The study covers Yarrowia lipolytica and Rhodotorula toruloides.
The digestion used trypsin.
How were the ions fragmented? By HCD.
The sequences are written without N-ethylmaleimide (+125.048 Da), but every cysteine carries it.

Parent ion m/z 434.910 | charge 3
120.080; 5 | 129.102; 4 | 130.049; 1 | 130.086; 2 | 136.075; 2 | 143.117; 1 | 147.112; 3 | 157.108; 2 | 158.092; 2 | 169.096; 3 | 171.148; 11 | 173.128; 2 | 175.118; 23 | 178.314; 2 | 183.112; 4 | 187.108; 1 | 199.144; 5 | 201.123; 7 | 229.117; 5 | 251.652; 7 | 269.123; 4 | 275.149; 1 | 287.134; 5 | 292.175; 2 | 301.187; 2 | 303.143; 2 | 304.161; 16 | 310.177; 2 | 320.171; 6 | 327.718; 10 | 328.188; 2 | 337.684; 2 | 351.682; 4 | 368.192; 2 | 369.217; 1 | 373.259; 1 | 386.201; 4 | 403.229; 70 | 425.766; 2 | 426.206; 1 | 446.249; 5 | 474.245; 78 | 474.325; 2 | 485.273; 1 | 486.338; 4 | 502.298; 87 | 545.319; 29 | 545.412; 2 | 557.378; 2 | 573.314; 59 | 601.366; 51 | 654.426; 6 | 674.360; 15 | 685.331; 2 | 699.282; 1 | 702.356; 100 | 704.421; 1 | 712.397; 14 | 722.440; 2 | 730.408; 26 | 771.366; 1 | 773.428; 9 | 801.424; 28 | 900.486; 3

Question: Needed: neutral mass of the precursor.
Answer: Neutral mass: 1301.708 Da; formula: (m/z − 1.00728) × 3.

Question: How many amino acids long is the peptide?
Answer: 11 residues long.

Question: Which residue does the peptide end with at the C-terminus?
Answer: Arginine, written R.

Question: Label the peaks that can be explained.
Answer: 175.118 y1; 304.161 y2; 403.229 y3; 502.298 y4; 251.652 y4++; 601.366 y5; 301.187 y5++; 730.408 y6; 320.171 b2; 474.245 b4; 573.314 b5; 702.356 b6; 351.682 b6++; 801.424 b7; 900.486 b8; 157.108 y1-H2O; 158.092 y1-NH3; 287.134 y2-NH3; 386.201 y3-NH3; 485.273 y4-NH3; 712.397 y6-H2O; 303.143 b2-NH3; 685.331 b6-NH3; 292.175 a2; 446.249 a4; 545.319 a5; 674.360 a6; 773.428 a7; 171.148 int VV-CO; 199.144 int VV; 201.123 int VE-CO; 229.117 int VE; 310.177 int VEV-H2O; 328.188 int VEV; 136.075 immonium Y

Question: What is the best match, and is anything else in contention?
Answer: RYPGVEVVVER
How sure: near certain

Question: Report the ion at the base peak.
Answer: mz=702.356; ion=b6; description=the first 6 residues (RYPGVE), charge 1+

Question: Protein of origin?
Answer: Large ribosomal subunit protein mL43 (RHTO0S_02e02300g, A0A061AG12, Rhodotorula toruloides), residues 61 to 71; it is shared, with other genes numbering 1.

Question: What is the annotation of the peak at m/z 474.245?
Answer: Ion b4 is the peak at m/z 474.245: the first 4 residues (RYPG), charge 1+.

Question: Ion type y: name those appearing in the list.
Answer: y1, y2, y3, y4, y5 and y6.